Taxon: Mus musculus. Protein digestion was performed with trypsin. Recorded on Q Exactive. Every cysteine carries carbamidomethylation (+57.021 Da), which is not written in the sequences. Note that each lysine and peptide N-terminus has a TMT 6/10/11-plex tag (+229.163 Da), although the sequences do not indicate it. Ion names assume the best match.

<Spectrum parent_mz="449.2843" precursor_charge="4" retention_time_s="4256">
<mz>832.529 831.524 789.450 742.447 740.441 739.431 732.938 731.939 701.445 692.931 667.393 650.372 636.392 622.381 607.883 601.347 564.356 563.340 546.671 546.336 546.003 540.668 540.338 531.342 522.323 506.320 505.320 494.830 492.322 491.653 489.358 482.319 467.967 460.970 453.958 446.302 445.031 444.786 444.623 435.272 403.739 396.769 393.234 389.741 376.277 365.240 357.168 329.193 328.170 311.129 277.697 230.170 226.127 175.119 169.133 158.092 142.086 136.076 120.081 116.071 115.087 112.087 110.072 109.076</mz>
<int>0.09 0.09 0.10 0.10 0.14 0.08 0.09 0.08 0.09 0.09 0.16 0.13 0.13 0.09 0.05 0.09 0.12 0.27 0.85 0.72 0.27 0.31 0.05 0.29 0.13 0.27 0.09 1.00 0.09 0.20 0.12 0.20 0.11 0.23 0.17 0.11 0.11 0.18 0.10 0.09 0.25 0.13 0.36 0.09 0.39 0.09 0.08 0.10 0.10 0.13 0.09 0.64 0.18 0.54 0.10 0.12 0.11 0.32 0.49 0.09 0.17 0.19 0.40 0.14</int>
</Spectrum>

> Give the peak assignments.
175.119  y(1)
435.272  y(3)
396.769  y(4)++
446.302  y(5)++
494.830  y(6)++
701.445  y(10)++
467.967  y(10)+++
393.234  b(1)
506.320  b(2)
563.340  b(3)
650.372  b(4)
403.739  b(5)++
453.958  b(8)+++
491.653  b(9)+++
540.668  b(10)+++
158.092  y(1)-NH3
607.883  y(8)-NH3++
636.392  y(9)-NH3++
692.931  y(10)-NH3++
789.450  b(5)-NH3
365.240  a(1)
622.381  a(4)
444.786  p-H2O++++
445.031  p-NH3++++
112.087  immonium R-NH3
120.081  immonium F
136.076  immonium Y
230.170  cleaved tag

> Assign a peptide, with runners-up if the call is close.
YLGSRPVKLFR (prob. 99%)

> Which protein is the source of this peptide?
Splicing factor 3B subunit 3 (Sf3b3, Q921M3), residues 693 to 703.

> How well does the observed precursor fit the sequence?
0.0 ppm, based on a calculated m/z of 449.2843.